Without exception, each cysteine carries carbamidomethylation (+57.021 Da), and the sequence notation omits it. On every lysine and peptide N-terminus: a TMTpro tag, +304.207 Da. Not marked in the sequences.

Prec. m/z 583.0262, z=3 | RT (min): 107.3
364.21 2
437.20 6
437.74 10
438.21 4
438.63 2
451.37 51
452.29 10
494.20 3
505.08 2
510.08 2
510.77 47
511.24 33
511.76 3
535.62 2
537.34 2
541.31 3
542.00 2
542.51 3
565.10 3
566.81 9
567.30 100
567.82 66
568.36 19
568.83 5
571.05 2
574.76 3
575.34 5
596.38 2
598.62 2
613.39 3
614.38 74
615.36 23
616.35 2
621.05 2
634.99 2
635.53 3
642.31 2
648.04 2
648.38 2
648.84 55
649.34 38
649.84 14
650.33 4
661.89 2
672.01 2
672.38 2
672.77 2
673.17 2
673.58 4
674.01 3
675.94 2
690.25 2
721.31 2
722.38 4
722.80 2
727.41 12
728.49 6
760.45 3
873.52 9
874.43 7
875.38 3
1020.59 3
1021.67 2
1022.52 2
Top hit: IQDVLFLYK (99%)
Monoisotopic mass: 1746.0577 Da
Intensity explained: 59%
Backbone bonds with an ion: 5 of 8
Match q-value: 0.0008
Measured neutral mass: 1746.057 Da
Stretches of unproven order: I1-V4
Peak assignments: 364.21 -> y3 2+ | 437.74 -> y4 2+ or b5 2+ | 451.37 -> y1 | 452.29 -> y1 isotope | 494.20 -> y5 2+ | 510.77 -> b6 2+ | 567.30 -> b7 2+ | 596.38 -> y2-H2O | 614.38 -> y2 | 615.36 -> y2 isotope | 648.84 -> b8 2+ | 727.41 -> y3 | 728.49 -> y3 isotope | 760.45 -> b4 | 873.52 -> b5 | 1020.59 -> b6 | 1021.67 -> b6 isotope

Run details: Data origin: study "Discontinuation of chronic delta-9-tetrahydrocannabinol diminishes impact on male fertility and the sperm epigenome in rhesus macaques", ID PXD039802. Taxon: Macaca mulatta. Experimental condition: run type: fraction series; material: seminal fluid; mixed conditions: pre-THC, moderate THC, heavy THC and post-discontinuation samples plus pooled reference. Digestion was done with trypsin. Instrument used: Orbitrap Fusion. Fragment masses are of low resolution, good to about 0.5 m/z.